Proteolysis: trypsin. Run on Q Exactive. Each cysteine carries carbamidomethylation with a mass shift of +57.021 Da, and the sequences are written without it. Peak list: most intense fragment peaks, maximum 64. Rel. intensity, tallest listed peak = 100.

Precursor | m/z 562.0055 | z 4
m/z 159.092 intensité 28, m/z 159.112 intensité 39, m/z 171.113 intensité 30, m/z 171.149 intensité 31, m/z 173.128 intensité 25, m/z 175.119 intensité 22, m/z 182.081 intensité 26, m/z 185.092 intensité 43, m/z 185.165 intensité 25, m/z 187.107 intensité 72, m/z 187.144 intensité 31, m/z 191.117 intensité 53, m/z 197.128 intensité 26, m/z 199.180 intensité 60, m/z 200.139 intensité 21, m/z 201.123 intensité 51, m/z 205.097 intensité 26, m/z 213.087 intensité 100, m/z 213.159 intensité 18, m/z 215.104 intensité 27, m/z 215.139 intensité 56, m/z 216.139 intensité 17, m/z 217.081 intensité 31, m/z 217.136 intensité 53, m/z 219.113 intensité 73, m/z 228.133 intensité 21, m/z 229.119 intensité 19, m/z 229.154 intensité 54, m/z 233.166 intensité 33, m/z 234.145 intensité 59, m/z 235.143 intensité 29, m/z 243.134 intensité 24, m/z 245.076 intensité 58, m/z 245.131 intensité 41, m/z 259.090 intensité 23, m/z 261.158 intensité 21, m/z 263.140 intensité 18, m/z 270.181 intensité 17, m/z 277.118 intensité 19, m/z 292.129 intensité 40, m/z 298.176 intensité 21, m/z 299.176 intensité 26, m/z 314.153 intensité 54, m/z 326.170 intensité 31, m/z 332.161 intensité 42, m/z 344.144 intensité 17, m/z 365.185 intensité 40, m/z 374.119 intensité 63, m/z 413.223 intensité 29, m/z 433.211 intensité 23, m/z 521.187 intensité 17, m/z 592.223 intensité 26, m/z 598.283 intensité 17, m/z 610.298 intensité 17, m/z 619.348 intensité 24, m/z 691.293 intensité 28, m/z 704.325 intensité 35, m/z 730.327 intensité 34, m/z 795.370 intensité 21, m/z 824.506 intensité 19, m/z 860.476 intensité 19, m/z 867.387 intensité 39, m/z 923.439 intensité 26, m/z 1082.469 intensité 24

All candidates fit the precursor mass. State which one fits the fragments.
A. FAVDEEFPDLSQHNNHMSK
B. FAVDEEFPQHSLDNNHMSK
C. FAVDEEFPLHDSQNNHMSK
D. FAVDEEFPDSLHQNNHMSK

The answer is A.

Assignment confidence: very strong
Ion assignments:
| m/z | ion |
|---|---|
| 219.113 | b(2) |
| 234.145 | y(2) |
| 191.117 | a(2) |
| 365.185 | y(3) |
| 867.387 | y(7) |
| 704.325 | y(12)(2+) |
| 730.327 | y(6) |
| 691.293 | b(6) |
| 1082.469 | y(9) |
| 433.211 | b(4) |
| 598.283 | y(10)(2+) |